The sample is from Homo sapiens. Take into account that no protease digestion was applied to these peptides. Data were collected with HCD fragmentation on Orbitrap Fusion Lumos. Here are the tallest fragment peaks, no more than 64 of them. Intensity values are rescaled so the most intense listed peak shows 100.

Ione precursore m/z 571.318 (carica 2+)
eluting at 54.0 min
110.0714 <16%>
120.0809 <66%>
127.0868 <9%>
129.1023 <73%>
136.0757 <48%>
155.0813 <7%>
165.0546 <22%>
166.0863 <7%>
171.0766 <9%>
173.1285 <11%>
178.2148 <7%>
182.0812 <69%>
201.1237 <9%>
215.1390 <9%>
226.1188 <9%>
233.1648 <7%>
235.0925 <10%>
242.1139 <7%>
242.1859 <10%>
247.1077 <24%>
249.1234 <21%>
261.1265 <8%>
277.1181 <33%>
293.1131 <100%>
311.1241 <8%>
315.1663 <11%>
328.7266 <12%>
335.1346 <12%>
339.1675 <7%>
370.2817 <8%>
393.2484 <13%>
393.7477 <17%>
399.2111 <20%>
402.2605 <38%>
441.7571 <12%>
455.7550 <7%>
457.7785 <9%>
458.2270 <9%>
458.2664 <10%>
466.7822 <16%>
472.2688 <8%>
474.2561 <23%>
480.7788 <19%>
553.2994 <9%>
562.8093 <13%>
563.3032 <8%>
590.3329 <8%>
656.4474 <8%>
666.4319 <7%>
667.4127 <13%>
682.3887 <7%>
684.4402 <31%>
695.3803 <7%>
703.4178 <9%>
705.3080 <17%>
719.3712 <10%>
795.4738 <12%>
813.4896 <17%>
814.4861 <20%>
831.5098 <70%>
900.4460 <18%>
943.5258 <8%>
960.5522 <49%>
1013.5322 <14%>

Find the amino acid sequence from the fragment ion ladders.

The precursor has m/z 571.318 and charge 2+, which gives a neutral mass of 1140.621 Da.

Here is the y series, read from the C-terminus and starting from water plus a proton (19.018):
y1 182.0812: +163.0634 = Y
y2 311.1241: +129.0429 = E
y 900.4460: +589.3219 = residues left unassigned
y 1013.5322: +113.0862 = L/I
From the end of the y ladder to the whole peptide (MH+): 128.10 = K

Start at 1.007 (a proton) and follow the b series from the N-terminus:
b2 242.1859: +241.1786 = a gap that may be K + L/I (this step gives no order)
b3 370.2817: +128.0958 = K
b 684.4402: +314.1585 = a gap that may be K + W (this step gives no order)
b 831.5098: +147.0696 = F
b 960.5522: +129.0424 = E
Taking water and the last b ion from MH+ leaves 163.07 = Y

Combined: KLK<gap 314.1585>FEY. These steps give only the mass of each gap. Any L could be I.

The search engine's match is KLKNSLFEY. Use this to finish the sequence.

314.1585: NSL, 314.159 by calculation
Its calculated mass is 1140.618 Da, and the precursor gives 1140.621.

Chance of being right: 99%
Peak annotations:
182.0812	y1
311.1241	y2
900.4460	y7
1013.5322	y8
242.1859	b2
370.2817	b3
684.4402	b6
831.5098	b7
960.5522	b8
480.7788	b8++
293.1131	y2-H2O
666.4319	b6-H2O
667.4127	b6-NH3
814.4861	b7-NH3
943.5258	b8-NH3
472.2688	b8-NH3++
656.4474	a6
173.1285	int. SL-CO
201.1237	int. SL
249.1234	int. FE-CO
277.1181	int. FE
315.1663	int. NSL
120.0809	immonium F
136.0757	immonium Y